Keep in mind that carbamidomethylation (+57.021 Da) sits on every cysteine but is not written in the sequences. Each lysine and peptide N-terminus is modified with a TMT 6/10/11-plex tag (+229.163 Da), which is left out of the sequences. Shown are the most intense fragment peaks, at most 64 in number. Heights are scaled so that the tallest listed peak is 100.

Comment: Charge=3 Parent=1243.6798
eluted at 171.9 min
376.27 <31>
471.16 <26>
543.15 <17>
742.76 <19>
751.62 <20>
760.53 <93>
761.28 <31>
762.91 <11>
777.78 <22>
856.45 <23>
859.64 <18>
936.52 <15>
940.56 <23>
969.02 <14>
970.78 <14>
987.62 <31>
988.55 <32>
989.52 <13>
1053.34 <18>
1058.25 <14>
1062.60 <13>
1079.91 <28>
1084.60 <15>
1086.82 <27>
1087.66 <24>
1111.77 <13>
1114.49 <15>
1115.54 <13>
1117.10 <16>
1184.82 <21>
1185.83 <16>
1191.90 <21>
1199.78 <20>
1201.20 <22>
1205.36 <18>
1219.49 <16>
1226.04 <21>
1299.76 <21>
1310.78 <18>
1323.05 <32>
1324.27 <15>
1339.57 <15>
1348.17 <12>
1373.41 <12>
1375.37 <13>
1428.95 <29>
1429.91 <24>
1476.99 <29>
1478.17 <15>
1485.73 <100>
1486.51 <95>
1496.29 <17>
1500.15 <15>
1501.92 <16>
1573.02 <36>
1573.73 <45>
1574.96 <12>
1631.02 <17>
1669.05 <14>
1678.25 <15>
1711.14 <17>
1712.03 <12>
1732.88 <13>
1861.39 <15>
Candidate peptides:
1. LQPSTAILMDTTAGTECPIATQLVQVGDVLK (confidence 99%)
Modifications: only the fixed ones
Error: +0.8 ppm
Intensity explained: 37%
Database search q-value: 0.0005
Protein: Ion-transporting P-type ATPase (PAPYR_2775, A0ABQ8UP26)
Protein positions: 846-876
Taxon: Paratrimastix pyriformis
Measured neutral mass: 3728.018 Da
Stretches of unproven order: L1-I7, L8-M9, G14-A20, T21-Q22, G27-L30
Ion assignments:
1485.73,b26²⁺
760.53,y5
1573.02,b13
987.62,y7
376.27,y1
1428.95,y11
1086.82,y8
1429.91,y11 M+1
940.56,b7
1184.82,b9
1299.76,b10
751.62,b12²⁺
1199.78,y9
1310.78,y10-NH3
859.64,y6
1501.92,b12
1185.83,b9 M+1

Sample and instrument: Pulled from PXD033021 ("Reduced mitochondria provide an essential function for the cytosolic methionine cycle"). The sample under study is from Paratrimastix pyriformis. Sample details: material: cells; tmt channels: differential centrifugation subcellular fractions (LOPIT). enzyme=trypsin. Precursors were fragmented using CID; instrument: Orbitrap Fusion. The fragment scans are low resolution (about ±0.5 m/z).